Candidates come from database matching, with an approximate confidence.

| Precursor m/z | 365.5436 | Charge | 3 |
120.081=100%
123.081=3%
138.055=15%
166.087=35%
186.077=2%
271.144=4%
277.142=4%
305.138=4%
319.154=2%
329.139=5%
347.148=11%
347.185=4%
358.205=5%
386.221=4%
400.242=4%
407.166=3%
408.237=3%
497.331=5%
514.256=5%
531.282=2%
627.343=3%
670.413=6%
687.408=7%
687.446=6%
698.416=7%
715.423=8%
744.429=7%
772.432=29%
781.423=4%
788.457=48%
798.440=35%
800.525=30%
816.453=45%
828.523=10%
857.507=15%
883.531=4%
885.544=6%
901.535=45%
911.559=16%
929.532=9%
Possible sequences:
- RSRMLATLF (almost certain, 99%)
Modifications: none; Chemical formula: C48H83N15O12S; Share of listed intensity explained: 60%; Backbone bonds with an ion: 5 of 8; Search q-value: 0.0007; Protein: COP9 signalosome complex subunit 4 (COPS4, Q9BT78); Residues: 242-250; Species: Homo sapiens; Neutral mass: 1093.609 Da; Order taken from the database: R1-R3, L5-A6
Annotation:
120.081: Imm-F
166.087: y1
358.205: b6²⁺
400.242: b3
514.256: b4-NH3
531.282: b4
627.343: b5-NH3
788.457: a7
798.440: b7-H2O
816.453: b7
901.535: a8
929.532: b8

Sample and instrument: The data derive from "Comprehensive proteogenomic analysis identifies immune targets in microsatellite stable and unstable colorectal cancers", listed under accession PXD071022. Sample: Homo sapiens. Conditions of this sample: material: primary tumor tissue (colon); clinical group: colorectal adenocarcinoma; extract: HLA class I peptides (W6/32 immunoprecipitation). Digestion: none; peptides measured without protease treatment. The mass spectrometer used for acquisition was Orbitrap Ascend.